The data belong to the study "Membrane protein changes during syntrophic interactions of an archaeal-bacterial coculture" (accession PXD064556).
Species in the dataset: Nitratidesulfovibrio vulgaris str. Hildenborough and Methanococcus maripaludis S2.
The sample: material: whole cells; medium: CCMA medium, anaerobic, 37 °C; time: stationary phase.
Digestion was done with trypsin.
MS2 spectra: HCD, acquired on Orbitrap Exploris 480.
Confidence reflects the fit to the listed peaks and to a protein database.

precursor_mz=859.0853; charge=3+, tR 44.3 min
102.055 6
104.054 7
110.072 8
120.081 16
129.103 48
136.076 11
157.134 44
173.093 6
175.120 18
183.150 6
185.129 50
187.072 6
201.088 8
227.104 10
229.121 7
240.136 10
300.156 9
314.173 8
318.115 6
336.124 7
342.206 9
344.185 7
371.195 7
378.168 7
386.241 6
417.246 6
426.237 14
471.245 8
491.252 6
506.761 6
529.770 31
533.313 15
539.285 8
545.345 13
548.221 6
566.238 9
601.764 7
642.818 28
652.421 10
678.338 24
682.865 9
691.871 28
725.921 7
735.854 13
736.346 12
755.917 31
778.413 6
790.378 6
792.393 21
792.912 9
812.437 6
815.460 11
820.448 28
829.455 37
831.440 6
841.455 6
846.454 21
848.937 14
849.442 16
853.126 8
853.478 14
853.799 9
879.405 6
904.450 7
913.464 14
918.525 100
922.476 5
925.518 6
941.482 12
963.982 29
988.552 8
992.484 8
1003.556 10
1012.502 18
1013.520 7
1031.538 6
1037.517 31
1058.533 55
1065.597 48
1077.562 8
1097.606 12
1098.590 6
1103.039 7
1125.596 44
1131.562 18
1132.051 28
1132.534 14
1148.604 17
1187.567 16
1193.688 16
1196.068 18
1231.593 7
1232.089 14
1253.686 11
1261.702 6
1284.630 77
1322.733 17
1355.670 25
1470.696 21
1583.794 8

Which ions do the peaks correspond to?
1284.630 [y10+], 1058.533 [y8+], 185.129 [b2+], 157.134 [a2+], 1037.517 [y17++], 529.770 [y8++], 963.982 [y16++], 642.818 [y10++], 1355.670 [y11+], 678.338 [y11++], 846.454 [y6+], 1470.696 [y12+], 792.393 [y13++], 1196.068 [y20++], 175.120 [y1+], 849.442 [y14++ isotope], 120.081 [imm(F)], 1232.089 [y21++ isotope], 913.464 [y15++], 848.937 [y14++], 545.345 [y4+], 735.854 [y12++], 227.104 [int. PE], 342.206 [int. LLD], 300.156 [int. LDA], 992.484 [b9+], 314.173 [b3+], 1583.794 [y13+], 471.245 [int. ELLD], 104.054 [imm(M)], 371.195 [b4+], 1231.593 [y21++], 344.185 [int. TEL], 229.121 [int. LD], 1103.039 [y18++], 378.168 [int. FTE], 904.450 [y15-H2O++], 491.252 [int. FTEL], 879.405 [b8+], 318.115 [int. EGM], 102.055 [imm(E)], 417.246 [y3+], 187.072 [int. EG]

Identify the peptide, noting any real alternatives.
LAEGMFTELLDAPEPDWDKIER
P(correct): 99%
Other candidates: none found
Probable second peptide in the scan: AEENRVIEAIKEKFPLLYWAR (3+), giving 201.088 [b2+], 812.437 [b7+], 918.525 [y7+], 941.482 [b8+], 1065.597 [y8+], 1125.596 [b10+], 1193.688 [y9+], 1253.686 [b11+], 1322.733 [y10+]